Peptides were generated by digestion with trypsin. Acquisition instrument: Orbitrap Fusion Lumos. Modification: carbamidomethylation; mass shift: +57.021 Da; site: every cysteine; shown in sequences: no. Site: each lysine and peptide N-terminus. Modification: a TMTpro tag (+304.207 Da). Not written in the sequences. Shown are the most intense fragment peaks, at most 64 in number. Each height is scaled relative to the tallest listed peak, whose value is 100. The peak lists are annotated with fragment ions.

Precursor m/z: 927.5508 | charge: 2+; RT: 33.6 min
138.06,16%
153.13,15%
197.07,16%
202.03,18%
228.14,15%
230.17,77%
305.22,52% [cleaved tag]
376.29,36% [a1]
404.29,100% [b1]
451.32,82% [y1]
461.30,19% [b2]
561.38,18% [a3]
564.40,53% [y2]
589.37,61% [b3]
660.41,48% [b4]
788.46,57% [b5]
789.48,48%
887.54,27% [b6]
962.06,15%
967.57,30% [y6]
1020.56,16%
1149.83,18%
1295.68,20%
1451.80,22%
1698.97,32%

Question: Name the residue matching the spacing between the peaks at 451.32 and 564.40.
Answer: The spacing of 113.08 matches leucine or isoleucine (L/I), whose residue mass is 113.08.

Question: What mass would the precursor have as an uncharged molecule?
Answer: 1853.087 Da, calculated as (m/z − 1.00728) × 2.

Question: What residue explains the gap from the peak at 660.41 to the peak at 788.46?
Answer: That is a gap of 128.05, so it matches glutamine (Q) (residue mass 128.06).

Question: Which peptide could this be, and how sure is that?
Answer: VGQAQVCGSVLK, probability 0.90

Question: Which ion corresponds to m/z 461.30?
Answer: The signal at m/z 461.30 corresponds to b2, namely the first 2 residues (VG), charge 1+.

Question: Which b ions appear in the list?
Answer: b1, b2, b3, b4, b5 and b6.

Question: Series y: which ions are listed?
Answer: y1, y2 and y6.

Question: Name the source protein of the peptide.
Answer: Syntaphilin (Snph, Q80U23), residues 332 to 343.